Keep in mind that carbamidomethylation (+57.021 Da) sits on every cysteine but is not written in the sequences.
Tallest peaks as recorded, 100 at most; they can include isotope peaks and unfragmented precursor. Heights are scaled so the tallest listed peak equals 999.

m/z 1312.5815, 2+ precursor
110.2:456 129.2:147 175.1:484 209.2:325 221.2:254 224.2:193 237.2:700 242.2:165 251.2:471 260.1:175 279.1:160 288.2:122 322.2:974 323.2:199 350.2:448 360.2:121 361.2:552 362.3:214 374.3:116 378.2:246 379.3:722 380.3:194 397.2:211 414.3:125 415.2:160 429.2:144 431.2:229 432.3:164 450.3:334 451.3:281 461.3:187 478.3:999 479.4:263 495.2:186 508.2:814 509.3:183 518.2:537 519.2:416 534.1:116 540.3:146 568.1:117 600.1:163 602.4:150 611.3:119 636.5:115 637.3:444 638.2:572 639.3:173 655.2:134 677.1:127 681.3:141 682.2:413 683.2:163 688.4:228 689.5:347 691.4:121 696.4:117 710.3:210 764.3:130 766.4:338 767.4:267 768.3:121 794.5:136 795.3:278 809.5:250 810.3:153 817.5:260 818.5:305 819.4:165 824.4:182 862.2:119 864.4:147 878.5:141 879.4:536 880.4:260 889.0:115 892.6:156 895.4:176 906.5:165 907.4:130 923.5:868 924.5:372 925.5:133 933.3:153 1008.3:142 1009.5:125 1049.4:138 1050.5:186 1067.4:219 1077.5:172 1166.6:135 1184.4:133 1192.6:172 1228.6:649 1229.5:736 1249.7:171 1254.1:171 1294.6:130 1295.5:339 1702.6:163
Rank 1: KLHVCGNNPTCDGYEIEEGEFR (0.99)
Formula: C110H166N32O39S2
Monoisotopic mass: 2623.1431 Da
Precursor mass error: +2.0 ppm
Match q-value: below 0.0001
Order not fixed by the main ion series: K1-L2, G6-N7, P9-D12, G13-E15, G19-E20
Identified fragments:
175.1  y1 +R
322.2  y2 +F
508.2  y4 +GE
637.3  y5 +E
766.4  y6 +E
879.4  y7 +I
1228.6  y10 +GYE
242.2  b2 +KL
379.3  b3 +H
478.3  b4 +V
638.2  b5 +C
809.5  b7 +GN
923.5  b8 +N
224.2  b2-H2O
361.2  b3-H2O
461.3  b4-NH3
906.5  b8-NH3
450.3  a4
895.4  a8
110.2  Imm-H
380.3  b3 13C
479.4  b4 13C
509.3  y4 13C
639.3  b5 13C
810.3  b7 13C
880.4  y7 13C
924.5  b8 13C

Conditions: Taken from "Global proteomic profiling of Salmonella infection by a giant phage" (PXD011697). The sample analysed here came from Salmonella phage SPN3US. Protease for the digest: trypsin. Instrument = Orbitrap Fusion Lumos. Fragment tolerance: 0.5 m/z.